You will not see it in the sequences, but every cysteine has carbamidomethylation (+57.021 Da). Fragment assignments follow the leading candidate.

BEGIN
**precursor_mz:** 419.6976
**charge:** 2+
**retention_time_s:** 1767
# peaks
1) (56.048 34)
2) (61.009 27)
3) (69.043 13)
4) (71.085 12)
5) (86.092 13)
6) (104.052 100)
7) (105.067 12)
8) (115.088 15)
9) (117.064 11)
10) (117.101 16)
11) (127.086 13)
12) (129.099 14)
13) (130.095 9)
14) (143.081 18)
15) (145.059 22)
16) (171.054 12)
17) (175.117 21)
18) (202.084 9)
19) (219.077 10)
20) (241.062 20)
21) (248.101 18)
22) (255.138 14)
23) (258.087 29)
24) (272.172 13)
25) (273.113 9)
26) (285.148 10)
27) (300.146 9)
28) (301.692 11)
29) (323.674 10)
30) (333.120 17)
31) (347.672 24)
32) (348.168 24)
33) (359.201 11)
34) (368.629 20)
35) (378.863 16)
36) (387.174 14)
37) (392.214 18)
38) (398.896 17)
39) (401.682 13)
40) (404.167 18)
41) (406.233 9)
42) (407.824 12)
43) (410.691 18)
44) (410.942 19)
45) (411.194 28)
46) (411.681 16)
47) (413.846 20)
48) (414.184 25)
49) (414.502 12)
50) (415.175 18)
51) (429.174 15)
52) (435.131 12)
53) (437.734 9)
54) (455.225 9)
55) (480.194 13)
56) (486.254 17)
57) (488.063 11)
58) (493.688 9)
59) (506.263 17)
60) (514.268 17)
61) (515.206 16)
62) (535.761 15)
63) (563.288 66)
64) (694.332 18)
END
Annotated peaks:
mz,ion
104.05,imm M
563.29,y5
258.09,b3-H2O
347.67,y6²⁺
145.06,b2
175.12,y1
410.69,precursor-H2O²⁺
248.10,a3
694.33,y6
506.26,y4
333.12,b4
480.19,b5
272.17,y2
117.06,a2
359.20,y3
Hits:
* GSMGFSPR, 99%
Mods: none
Molecular formula: C35H55N11O11S
Explained intensity: 35%
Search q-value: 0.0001
Source protein: Large ribosomal subunit protein uL3 (rplC, I3R7Q9)
Location: 10-17
Protein's organism: Haloferax mediterranei

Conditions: Derived from Haloferax mediterranei ATCC 33500. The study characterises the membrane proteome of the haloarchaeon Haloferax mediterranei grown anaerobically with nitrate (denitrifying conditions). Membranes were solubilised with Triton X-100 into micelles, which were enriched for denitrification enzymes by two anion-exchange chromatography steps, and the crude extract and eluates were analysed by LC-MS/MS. Sample conditions: strain: R-4 (ATCC 33500); material: membrane fraction (detergent micelles); genotype: wild type; treatment: anaerobic with 50 mM nitrate (denitrifying); time: 6 days anaerobic incubation; medium: 20% salt water with 0.5% yeast extract; extract: Triton X-100 solubilised membrane proteins; method: reversed-phase peptide LC, positive ESI QTOF, Auto MS/MS. Protein digestion was performed with trypsin. Dissociation method: CID.